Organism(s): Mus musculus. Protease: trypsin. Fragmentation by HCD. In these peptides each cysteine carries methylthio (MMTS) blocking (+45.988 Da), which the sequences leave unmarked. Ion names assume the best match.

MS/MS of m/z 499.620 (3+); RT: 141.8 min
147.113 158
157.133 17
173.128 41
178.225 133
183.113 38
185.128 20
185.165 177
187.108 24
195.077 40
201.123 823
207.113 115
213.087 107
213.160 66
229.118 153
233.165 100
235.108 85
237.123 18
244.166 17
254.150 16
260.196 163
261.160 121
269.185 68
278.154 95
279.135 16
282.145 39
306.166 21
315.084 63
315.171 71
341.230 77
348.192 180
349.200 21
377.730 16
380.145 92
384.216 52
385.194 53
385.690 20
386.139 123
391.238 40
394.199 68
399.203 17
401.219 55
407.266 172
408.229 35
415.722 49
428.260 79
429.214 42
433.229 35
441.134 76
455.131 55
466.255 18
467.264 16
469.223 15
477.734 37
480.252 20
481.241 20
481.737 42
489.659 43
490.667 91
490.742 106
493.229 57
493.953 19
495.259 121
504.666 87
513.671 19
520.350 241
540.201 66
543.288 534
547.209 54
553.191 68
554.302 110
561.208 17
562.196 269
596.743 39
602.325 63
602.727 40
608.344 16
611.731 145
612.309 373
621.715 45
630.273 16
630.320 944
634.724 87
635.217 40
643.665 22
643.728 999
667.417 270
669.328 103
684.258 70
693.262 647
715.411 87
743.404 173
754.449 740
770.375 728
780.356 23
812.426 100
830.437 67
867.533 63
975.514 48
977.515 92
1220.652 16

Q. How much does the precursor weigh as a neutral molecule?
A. 1495.838 Da, found by subtracting 1.00728 from the m/z and multiplying the difference by 3.

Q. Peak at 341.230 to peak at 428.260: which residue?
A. A residue mass of 87.032, that of serine (S), matches the observed gap of 87.030.

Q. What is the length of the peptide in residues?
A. 13 residues.

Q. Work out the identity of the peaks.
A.
y1	147.113
y2	260.196
b3	341.230
internal-LSF	348.192
y6^2	377.730
y3	407.266
internal-FLF	408.229
b8^2	415.722
b4	428.260
b9-18^2	480.252
internal-SFLF	495.259
y4	520.350
b5	543.288
a6	602.325
b6-18	612.309
b6	630.320
y5	667.417
a7	715.411
b7	743.404
y6	754.449
b8-18	812.426
b8	830.437
y7	867.533

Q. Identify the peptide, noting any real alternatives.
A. RIASDSLSFLFIK
Est. probability: 99%
Other candidates: none in contention